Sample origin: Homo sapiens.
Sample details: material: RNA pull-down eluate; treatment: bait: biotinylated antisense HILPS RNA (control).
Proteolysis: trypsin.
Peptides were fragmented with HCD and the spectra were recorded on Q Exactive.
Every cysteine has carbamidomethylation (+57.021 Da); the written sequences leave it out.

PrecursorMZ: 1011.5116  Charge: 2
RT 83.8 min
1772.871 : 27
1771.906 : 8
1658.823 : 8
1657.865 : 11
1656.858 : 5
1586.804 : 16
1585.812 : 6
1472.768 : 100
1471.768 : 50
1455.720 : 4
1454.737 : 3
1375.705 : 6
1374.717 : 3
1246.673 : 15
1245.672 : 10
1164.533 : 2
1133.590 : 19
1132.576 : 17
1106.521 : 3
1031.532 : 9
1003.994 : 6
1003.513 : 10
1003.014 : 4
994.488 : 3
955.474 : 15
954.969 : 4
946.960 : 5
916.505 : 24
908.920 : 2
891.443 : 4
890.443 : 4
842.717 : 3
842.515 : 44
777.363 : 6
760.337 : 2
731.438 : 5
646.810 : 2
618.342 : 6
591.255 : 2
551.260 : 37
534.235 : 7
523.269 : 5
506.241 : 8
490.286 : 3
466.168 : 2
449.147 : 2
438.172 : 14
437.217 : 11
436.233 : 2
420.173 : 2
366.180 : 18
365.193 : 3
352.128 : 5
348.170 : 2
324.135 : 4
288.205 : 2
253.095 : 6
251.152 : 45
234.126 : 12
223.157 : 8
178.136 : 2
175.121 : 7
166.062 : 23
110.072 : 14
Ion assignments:
110.072,imm(H)
175.121,y1
223.157,a2
251.152,b2
253.095,HN[Deamidated] internal
288.205,y2
324.135,HN[Deamidated]A internal
348.170,b3-H2O
366.180,b3
437.217,b4
490.286,y4
523.269,a5
534.235,b5-NH3
551.260,b5
618.342,y5
760.337,b7-NH3
777.363,b7
890.443,b8
891.443,b8 M+1
916.505,y8
954.969,y17²⁺
1031.532,y9
1106.521,b10
1132.576,y10
1245.672,y11
1246.673,y11 M+1
1374.717,y12
1454.737,y13-NH3
1471.768,y13
1585.812,y14
1656.858,y15
Suggested sequence: IHN[Deamidated]ANPELTDGQIQAMLR 0.99
Mass error: +4.3 ppm; Share of listed intensity explained: 47%; Cleavages seen: 14 of 17; Species: Homo sapiens; Residues whose order the peaks leave open: G11-I13, A15-M16